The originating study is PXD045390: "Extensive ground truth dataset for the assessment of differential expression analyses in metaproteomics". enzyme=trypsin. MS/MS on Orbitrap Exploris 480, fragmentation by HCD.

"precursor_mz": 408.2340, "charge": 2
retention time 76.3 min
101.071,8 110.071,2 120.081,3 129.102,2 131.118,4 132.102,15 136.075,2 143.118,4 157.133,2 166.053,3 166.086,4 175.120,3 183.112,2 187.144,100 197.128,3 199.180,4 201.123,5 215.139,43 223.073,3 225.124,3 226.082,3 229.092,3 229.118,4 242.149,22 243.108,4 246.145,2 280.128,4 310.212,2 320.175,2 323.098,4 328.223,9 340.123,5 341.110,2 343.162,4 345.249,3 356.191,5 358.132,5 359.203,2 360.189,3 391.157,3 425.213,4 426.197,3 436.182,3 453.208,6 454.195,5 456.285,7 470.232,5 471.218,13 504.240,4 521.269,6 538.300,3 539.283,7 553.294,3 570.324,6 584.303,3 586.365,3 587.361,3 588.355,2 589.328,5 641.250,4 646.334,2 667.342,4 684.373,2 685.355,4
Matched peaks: imm Q (101.071), y1 (132.102), a2 (187.144), b2-H2O (197.128), b2 (215.139), internal NN (229.092), y2-NH3 (229.118), internal LQ (242.149), internal QN (243.108), y2 (246.145), b3-H2O (310.212), b3 (328.223), y3-NH3 (343.162), internal LQN (356.191), y3 (360.189), b4 (456.285), y4-H2O (470.232), y4-NH3 (471.218), b5-NH3 (553.294), b5 (570.324), y5-NH3 (584.303), b6-NH3 (667.342), b6 (684.373)
Suggested sequence: TILQNNI (confident, 99%)
Formula: C35H62N10O12 | Intensity explained: 65% | Cleavages seen: 5 of 6 | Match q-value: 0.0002 | Order not fixed by the main ion series: T1-I2